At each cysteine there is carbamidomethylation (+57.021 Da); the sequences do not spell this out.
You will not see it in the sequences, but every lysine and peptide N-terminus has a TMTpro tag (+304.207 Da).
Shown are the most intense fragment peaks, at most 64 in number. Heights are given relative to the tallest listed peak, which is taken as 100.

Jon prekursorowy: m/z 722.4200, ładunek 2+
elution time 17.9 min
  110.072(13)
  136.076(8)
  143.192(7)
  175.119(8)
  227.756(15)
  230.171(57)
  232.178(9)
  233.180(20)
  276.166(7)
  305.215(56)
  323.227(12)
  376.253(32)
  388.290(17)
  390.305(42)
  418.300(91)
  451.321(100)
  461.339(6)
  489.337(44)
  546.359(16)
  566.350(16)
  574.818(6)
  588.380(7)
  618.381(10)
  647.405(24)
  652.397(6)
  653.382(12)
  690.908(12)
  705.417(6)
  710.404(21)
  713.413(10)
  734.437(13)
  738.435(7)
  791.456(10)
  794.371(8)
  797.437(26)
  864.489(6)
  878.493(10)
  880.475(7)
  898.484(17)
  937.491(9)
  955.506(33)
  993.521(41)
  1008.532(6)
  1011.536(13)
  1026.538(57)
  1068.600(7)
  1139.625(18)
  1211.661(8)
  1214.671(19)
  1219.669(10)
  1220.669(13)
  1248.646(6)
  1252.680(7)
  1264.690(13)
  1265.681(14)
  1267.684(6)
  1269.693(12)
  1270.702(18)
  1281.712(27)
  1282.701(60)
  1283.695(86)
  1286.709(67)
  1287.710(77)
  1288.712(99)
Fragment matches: 451.321 = y1, 418.300 = b1, 1026.538 = y8, 305.215 = whole tag, 489.337 = b2, 390.305 = a1, 993.521 = b8, 955.506 = y7, 797.437 = y5, 647.405 = b4, 710.404 = y4, 898.484 = y6, 546.359 = b3, 566.350 = y2, 734.437 = b5, 653.382 = y3, 791.456 = b6, 713.413 = p-H2O^2, 878.493 = b7, 937.491 = y7-H2O, 880.475 = y6-H2O, 1008.532 = y8-H2O, 461.339 = a2
Ranking:
1. LAGTSGSDK [99%]
Mods: only the fixed ones
Formula: C49[13C]14H108N12[15N]4O21
Theoretical neutral mass: 1442.8226 Da
Error: +2.0 ppm
Intensity explained: 44%
Species: Homo sapiens
Residues whose order the peaks leave open: none

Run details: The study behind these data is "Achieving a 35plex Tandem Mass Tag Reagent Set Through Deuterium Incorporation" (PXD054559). The sample was sourced from Homo sapiens. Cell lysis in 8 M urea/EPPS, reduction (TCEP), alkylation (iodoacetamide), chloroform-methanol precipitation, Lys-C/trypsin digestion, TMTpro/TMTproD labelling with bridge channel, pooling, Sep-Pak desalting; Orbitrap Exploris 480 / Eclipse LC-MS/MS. Sample details: material: cells. Digestion protease: trypsin. Acquired with HCD fragmentation.